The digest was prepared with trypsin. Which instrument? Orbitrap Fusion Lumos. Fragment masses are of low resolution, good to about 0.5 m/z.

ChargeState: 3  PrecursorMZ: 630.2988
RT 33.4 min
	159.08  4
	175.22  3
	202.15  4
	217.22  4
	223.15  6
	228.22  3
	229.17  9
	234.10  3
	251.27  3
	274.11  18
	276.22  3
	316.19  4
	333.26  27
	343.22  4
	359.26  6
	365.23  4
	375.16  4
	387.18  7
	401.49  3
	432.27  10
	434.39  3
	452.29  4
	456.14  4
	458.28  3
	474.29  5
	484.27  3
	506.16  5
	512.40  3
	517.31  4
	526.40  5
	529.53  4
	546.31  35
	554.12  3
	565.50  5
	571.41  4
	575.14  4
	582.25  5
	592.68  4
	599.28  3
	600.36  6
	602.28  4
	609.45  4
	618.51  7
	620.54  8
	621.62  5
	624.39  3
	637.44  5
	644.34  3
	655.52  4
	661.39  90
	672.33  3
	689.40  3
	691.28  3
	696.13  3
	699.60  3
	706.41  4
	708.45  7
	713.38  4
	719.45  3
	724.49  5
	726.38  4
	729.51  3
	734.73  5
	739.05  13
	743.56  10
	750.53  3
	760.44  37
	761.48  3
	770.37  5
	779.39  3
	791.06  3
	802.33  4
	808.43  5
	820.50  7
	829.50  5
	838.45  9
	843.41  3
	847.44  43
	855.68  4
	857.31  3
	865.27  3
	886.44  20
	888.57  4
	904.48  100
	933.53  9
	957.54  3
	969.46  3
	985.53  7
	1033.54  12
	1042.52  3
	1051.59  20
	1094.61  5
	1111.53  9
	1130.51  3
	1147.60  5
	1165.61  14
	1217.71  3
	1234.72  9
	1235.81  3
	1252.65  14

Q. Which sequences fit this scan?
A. AAMLSYSNFGSVDNVGTR
Confidence: 99%

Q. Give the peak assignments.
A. 175.22 [y1]; 274.11 [b3]; 276.22 [y2]; 316.19 [y3-NH3]; 333.26 [y3]; 387.18 [b4]; 432.27 [y4]; 474.29 [b5]; 526.40 [y10++]; 546.31 [y5]; 644.34 [y6-NH3]; 661.39 [y6]; 706.41 [b7-H2O]; 708.45 [y13++]; 760.44 [y7]; 761.48 [y7 iso1]; 808.43 [y15++]; 829.50 [y8-H2O]; 838.45 [b8]; 847.44 [y8]; 886.44 [y9-H2O]; 904.48 [y9]; 985.53 [b9]; 1033.54 [y10-H2O]; 1042.52 [b10]; 1051.59 [y10]; 1111.53 [b11-H2O]; 1165.61 [y11]; 1252.65 [y12]

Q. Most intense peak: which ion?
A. m/z 904.48 is due to y9, that is, the last 9 residues (GSVDNVGTR), charge 1+.

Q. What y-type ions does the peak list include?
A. y1, y2, y3, y4, y5, y6, y7, y8, y9, y10, y11, y12, y13 and y15.

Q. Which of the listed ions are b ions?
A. b3, b4, b5, b8, b9 and b10.